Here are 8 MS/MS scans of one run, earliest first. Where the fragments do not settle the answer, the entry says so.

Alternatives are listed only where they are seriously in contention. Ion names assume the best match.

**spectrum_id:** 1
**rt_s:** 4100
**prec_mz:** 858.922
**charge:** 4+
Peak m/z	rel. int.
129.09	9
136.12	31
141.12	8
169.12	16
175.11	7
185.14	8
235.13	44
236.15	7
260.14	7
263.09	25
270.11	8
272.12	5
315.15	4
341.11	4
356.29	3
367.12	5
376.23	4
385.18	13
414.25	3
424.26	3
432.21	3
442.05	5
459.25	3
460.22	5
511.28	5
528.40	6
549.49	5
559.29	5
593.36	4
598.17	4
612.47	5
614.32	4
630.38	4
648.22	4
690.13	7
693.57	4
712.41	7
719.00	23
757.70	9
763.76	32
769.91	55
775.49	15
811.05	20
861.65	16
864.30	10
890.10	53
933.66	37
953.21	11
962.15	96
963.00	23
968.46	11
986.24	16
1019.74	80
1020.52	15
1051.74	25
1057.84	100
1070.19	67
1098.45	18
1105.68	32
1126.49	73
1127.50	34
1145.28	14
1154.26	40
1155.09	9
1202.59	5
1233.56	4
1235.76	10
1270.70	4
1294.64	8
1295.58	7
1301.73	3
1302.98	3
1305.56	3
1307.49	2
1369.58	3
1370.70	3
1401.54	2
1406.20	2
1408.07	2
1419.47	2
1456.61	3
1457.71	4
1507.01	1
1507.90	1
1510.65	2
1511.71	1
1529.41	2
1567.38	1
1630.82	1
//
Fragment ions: none
Sequence: no reliable match

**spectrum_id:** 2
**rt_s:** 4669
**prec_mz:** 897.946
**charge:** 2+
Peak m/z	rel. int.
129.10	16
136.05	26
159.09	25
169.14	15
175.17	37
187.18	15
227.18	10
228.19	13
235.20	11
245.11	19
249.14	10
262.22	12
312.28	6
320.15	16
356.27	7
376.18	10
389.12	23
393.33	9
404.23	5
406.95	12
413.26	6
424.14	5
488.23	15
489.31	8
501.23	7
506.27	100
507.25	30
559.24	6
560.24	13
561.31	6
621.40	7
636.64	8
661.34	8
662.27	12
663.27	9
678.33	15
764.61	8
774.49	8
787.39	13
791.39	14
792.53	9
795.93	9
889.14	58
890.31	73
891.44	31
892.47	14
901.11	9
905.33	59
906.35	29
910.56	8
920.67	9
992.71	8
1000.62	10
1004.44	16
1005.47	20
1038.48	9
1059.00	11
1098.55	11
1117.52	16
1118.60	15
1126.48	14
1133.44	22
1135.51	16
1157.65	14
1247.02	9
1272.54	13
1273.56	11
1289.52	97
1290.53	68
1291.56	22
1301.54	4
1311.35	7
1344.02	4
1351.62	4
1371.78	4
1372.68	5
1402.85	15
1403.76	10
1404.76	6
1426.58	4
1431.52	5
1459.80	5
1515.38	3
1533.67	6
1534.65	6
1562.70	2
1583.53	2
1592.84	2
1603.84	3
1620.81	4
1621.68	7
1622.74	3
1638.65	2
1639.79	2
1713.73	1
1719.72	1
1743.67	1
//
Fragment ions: y1 (175.17) | y2 (262.22) | y3 (393.33) | y5 (621.40) | y6 (678.33) | y7 (791.39) | y8 (890.31) | y9 (1005.47) | y10 (1133.44) | b2 (249.14) | b3 (320.15) | b4 (406.95) | b6 (662.27) | b8 (905.33) | b9 (1004.44) | b10 (1117.52) | b13 (1402.85) | b14 (1533.67) | b15 (1620.81) | y2-17 (245.11) | y3-17 (376.18) | y6-17 (661.34) | y12-17 (1371.78) | b4-18 (389.12) | b11-17 (1157.65) | a15 (1592.84) | b5-18 or y4-18 (488.23) | y4 or b5 (506.27) | b12-17 or y11-17 (1272.54) | y11 or b12 (1289.52) | prec-18^2 (889.14) | imm. Y (136.05) | y7 iso1 (792.53) | y8 iso1 (891.44) | b8 iso1 (906.35) | y12-17 iso1 (1372.68) | b13 iso1 (1403.76) | b14 iso1 (1534.65)
Sequence: [Formyl]-YGASVRQDVLGDLMSR
P(correct): 90%

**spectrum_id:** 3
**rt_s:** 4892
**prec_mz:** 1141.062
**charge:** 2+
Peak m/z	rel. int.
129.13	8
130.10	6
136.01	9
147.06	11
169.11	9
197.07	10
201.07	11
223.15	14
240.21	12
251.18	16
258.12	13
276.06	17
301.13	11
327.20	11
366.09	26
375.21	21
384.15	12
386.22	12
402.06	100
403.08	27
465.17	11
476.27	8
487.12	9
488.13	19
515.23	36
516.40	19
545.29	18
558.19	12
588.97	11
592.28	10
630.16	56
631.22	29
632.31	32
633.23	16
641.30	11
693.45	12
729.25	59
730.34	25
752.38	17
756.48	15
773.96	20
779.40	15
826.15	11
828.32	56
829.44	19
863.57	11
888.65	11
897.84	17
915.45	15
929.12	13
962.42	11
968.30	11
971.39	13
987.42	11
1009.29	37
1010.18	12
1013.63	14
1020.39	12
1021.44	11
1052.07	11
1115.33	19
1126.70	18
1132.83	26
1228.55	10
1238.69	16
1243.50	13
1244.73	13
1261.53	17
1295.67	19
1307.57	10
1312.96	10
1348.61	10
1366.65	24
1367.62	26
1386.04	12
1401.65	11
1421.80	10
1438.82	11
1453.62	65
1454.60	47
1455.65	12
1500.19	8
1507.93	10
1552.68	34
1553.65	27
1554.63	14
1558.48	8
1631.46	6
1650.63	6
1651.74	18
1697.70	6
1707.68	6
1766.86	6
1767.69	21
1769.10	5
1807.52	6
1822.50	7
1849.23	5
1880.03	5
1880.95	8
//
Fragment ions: y1 (147.06) | y2 (276.06) | y3 (375.21) | y4 (488.13) | y5 (545.29) | y6 (632.31) | y7 (779.40) | y11 (1295.67) | y12 (1366.65) | y13 (1453.62) | y14 (1552.68) | y15 (1651.74) | y16 (1766.86) | y17 (1880.03) | y18^2 (1009.29) | b3 (402.06) | b4 (515.23) | b5 (630.16) | b6 (729.25) | b7 (828.32) | b8 (915.45) | b10 (1115.33) | b10^2 (558.19) | b11 (1243.50) | y12-18 (1348.61) | b3-18 (384.15) | a4 (487.12) | imm. Y (136.01) | b3 iso1 (403.08) | b5 iso1 (631.22) | y6 iso1 (633.23) | b6 iso1 (730.34) | b7 iso1 (829.44) | y12 iso1 (1367.62) | y13 iso1 (1454.60) | y14 iso1 (1553.65)
Sequence: TYHLDVVSAEQQMFSGLVEK
P(correct): 99%

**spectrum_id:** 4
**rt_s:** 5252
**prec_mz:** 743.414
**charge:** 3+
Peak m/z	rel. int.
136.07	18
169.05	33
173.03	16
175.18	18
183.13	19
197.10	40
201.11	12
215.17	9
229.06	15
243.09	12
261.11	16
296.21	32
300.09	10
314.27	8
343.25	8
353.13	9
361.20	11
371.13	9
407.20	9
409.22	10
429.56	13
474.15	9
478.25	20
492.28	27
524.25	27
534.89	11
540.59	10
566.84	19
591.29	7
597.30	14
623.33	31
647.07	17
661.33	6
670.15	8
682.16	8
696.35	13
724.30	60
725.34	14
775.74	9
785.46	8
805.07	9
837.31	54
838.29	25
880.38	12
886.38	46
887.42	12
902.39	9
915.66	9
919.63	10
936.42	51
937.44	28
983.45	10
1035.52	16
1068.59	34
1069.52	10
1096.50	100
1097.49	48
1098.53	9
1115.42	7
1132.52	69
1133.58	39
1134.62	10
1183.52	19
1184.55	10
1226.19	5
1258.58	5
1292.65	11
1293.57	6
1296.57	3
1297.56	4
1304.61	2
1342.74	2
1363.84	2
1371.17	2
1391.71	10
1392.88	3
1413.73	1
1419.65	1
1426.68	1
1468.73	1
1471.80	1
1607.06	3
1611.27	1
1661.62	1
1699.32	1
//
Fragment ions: y1 (175.18) | y3 (361.20) | y4 (524.25) | y6 (724.30) | y7 (837.31) | y8 (936.42) | y9 (1035.52) | y10 (1132.52) | y10^2 (566.84) | y12 (1342.74) | b8 (886.38) | b9 (983.45) | b9^2 (492.28) | b10 (1096.50) | b11^2 (597.30) | b12 (1292.65) | b12^2 (647.07) | b13 (1391.71) | b13^2 (696.35) | y3-18 (343.25) | y5 or y11^2 (623.33) | imm. Y (136.07) | y6 iso1 (725.34) | y7 iso1 (838.29) | b8 iso1 (887.42) | y8 iso1 (937.44) | b10 iso1 (1097.49) | y10 iso1 (1133.58) | b12 iso1 (1293.57) | b13 iso1 (1392.88)
Sequence: TDSIEK[Acetyl]GLPIPVVITVYADR
P(correct): 35%
Alternative assignments: [Acetyl]-TDSIEKGLPIPVVITVYADR (30%)
Positional isomers that this scan does not fully resolve.

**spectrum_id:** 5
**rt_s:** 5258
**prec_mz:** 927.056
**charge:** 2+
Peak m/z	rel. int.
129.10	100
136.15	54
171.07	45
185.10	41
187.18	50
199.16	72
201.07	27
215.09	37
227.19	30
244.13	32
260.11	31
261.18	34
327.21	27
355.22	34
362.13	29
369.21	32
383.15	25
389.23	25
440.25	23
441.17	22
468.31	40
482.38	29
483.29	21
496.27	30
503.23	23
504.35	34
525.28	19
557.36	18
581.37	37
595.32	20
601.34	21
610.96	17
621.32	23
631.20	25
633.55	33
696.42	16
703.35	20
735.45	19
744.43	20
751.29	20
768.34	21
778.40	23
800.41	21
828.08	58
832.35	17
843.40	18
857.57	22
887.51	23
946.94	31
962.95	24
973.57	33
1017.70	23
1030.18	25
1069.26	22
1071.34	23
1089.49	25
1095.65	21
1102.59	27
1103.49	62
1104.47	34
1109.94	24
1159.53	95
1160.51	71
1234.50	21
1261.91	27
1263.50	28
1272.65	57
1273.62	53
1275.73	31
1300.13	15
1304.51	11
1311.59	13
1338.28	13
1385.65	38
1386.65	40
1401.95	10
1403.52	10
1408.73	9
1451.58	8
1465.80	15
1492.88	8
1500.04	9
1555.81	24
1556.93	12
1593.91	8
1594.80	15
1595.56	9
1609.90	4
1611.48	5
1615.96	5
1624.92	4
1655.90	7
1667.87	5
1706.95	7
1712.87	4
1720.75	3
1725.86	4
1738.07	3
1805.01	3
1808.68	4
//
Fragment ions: y2 (260.11) | y3 (389.23) | y4 (504.35) | y8 (973.57) | y9 (1102.59) | y10 (1159.53) | y11 (1272.65) | y12 (1385.65) | y14 (1555.81) | y14^2 (778.40) | y15^2 (828.08) | b2 (199.16) | b4 (355.22) | b5 (468.31) | b6 (581.37) | b15 (1593.91) | b16 (1706.95) | y1-18 (129.10) | y6-17 (744.43) | a2 (171.07) | a4 (327.21) | a5 (440.25) | y10 iso1 (1160.51) | y11 iso1 (1273.62) | y12 iso1 (1386.65) | y14 iso1 (1556.93)
Sequence: VVVGLLLGEVIRTN[Deamidated]ELK
P(correct): 80%
Alternative assignments: VVVGLLLGEVIR[Deamidated]TNELK (5%)
Positional isomers that this scan does not fully resolve.

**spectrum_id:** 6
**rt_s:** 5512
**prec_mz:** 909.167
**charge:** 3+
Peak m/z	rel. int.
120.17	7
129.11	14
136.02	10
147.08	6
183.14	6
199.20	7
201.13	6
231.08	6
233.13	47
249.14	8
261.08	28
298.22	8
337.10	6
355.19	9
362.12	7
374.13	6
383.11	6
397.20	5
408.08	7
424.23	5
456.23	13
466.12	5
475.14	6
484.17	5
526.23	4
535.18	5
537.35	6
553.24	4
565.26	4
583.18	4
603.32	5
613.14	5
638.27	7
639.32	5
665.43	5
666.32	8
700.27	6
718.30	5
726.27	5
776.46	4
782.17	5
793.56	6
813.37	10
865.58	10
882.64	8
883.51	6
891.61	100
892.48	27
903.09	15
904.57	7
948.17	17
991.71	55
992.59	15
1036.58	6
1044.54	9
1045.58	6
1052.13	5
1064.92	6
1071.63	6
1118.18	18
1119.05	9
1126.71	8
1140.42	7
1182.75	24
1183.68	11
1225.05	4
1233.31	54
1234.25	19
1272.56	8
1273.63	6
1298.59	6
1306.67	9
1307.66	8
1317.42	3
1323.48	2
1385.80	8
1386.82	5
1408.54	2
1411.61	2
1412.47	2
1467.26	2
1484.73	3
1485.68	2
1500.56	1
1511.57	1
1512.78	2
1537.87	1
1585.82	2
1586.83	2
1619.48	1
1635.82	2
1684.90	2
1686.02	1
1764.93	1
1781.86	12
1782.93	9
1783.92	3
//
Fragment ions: y1 (147.08) | y3 (374.13) | y4 (475.14) | y9 (1044.54) | y11 (1272.56) | y12 (1385.80) | y13 (1484.73) | y14 (1585.82) | y14^2 (793.56) | y15 (1684.90) | y16 (1781.86) | y16^2 (891.61) | y17^2 (948.17) | y18^2 (991.71) | y21^2 (1118.18) | y22^2 (1182.75) | y23^2 (1233.31) | y24^2 (1306.67) | b2 (261.08) | b3 (362.12) | b11 (1140.42) | y1-18 (129.11) | y24-18^3 (865.58) | b7-18 (726.27) | b8-18 (813.37) | a2 (233.13) | prec-18^3 (903.09) | imm. F (120.17) | y9 iso1 (1045.58) | y11 iso1 (1273.63) | y12 iso1 (1386.82) | y13 iso1 (1485.68) | y14 iso1 (1586.83) | y15 iso1 (1686.02) | y16 iso1 (1782.93)
Sequence: IFTED[Dehydrated]GVSIPVTVIEVEANRVTQVK
P(correct): 85%

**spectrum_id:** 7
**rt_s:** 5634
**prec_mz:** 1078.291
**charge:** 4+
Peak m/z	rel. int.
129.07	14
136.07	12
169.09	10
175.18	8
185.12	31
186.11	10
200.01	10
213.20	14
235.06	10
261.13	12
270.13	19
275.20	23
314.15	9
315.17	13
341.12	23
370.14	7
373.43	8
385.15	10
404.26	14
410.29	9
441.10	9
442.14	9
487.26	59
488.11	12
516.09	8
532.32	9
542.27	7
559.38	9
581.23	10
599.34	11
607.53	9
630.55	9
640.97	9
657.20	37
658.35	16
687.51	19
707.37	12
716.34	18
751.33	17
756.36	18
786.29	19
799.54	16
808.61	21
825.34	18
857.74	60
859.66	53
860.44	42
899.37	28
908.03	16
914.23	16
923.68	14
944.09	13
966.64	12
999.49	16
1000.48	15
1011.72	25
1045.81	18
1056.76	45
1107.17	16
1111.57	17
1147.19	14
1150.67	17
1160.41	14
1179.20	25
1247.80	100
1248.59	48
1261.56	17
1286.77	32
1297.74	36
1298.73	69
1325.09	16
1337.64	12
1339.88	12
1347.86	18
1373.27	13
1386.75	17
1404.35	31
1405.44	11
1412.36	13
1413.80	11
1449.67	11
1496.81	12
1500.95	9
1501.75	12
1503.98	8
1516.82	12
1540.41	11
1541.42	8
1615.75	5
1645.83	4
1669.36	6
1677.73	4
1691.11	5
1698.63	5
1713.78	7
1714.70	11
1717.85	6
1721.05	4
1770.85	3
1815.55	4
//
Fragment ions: y2 (275.20) | y4 (487.26) | y6 (657.20) | y7 (756.36) | y10^2 (542.27) | y12 (1297.74) | y17^2 (944.09) | y19^2 (1107.17) | y22^2 (1247.80) | y24^2 (1347.86) | y36^3 (1337.64) | b2 (213.20) | b7 (786.29) | b8 (899.37) | b9^2 (516.09) | b12^2 (687.51) | b14 (1501.75) | b14^2 (751.33) | b15 (1615.75) | b15^2 (808.61) | b16 (1714.70) | b16^2 (857.74) | b26^2 (1449.67) | b30^2 (1677.73) | y1-18 (129.07) | a2 (185.12) | y38^3 or y25^2 (1404.35) | imm. Y (136.07) | y4 iso1 (488.11)
Sequence: VLSDNEKLMDDLGANVTPAIYYMSKENTLQQAVGLPDQK picked at isotope +1
P(correct): 98%

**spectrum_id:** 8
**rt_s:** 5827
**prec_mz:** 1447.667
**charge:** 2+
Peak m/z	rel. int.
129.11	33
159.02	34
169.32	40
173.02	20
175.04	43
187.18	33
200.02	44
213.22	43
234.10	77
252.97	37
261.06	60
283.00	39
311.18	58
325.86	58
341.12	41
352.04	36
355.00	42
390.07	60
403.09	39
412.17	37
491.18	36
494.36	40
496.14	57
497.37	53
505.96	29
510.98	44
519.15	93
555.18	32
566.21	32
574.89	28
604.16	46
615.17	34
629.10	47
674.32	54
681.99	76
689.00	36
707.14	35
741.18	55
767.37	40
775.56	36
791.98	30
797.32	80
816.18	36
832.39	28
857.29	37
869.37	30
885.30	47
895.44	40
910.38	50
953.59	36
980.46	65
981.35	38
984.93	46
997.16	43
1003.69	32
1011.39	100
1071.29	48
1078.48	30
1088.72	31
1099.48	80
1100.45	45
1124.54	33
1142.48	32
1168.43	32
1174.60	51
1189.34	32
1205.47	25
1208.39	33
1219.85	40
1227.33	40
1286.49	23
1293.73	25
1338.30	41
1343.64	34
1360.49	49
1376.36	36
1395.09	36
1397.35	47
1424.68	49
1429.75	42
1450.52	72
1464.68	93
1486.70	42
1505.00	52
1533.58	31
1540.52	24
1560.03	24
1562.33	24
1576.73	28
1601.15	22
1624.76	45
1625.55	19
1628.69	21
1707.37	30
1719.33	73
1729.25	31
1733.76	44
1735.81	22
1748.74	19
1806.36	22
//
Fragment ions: y2 (234.10) | y4 (496.14) | y7 (797.32) | y8 (910.38) | y9 (1011.39) | y10 (1124.54) | y13 (1424.68) | y15 (1624.76) | y20^2 (1088.72) | b2 (261.06) | b3 (390.07) | b4 (519.15)
Sequence: LM[Oxidation]EEISYDASDLSGQN[Deamidated]ITIDADYVSK
P(correct): 70%
Alternative assignments: LM[Oxidation]EEISYDASDLSGQ[Deamidated]NITIDADYVSK (15%)

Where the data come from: enzyme=trypsin. Precursors were fragmented using HCD; instrument: Orbitrap Fusion. Expect fragment mass errors of up to 0.5 m/z.